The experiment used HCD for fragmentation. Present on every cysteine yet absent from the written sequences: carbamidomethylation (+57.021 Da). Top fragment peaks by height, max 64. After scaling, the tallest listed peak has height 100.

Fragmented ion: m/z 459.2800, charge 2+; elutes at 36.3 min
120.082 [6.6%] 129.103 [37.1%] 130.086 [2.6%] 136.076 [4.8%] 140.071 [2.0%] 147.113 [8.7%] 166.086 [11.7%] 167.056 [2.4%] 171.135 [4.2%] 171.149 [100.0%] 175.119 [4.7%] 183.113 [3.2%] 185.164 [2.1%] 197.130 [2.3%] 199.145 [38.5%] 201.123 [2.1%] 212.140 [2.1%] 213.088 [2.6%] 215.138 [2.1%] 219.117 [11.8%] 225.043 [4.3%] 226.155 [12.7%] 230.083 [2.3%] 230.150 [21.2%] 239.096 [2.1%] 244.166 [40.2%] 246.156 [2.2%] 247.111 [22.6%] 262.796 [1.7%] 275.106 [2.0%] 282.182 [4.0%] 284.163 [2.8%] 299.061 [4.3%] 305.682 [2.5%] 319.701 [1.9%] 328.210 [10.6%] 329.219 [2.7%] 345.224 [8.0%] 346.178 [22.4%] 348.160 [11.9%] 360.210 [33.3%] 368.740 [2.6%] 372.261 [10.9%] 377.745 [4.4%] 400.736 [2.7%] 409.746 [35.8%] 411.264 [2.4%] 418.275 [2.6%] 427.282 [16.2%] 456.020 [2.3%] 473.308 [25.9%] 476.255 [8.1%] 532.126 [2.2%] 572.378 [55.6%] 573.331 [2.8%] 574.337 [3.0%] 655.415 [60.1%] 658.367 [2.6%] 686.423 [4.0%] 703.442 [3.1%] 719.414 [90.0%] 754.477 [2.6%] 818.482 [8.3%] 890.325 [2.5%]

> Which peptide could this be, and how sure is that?
VVM[+15.9949]VTKPK (confidence 99%)

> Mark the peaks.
{"171.149": "a2", "719.414": "y6", "655.415": "y6-64", "572.378": "y5", "244.166": "y2", "199.145": "b2", "129.103": "y1-18", "409.746": "y7^2", "360.210": "y6^2", "473.308": "y4", "247.111": "internal-VM[+15.9949]", "346.178": "b3", "230.150": "internal-TK", "427.282": "precursor-64^2", "226.155": "y2-18", "348.160": "internal-M[+15.9949]VT", "219.117": "internal-VM[+15.9949]-28", "372.261": "y3", "328.210": "y6-64^2", "147.113": "y1", "818.482": "y7", "476.255": "internal-M[+15.9949]VTK", "377.745": "y7-64^2", "282.182": "b3-64", "183.113": "internal-VT-18", "329.219": "internal-VTK", "400.736": "y7-18^2", "130.086": "y1-17", "212.140": "internal-TK-18", "201.123": "internal-VT"}

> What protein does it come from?
UV excision repair protein RAD23 homolog B (RAD23B, P54727), residues 71 to 78.

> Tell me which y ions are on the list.
y1, y2, y3, y4, y5, y6 and y7.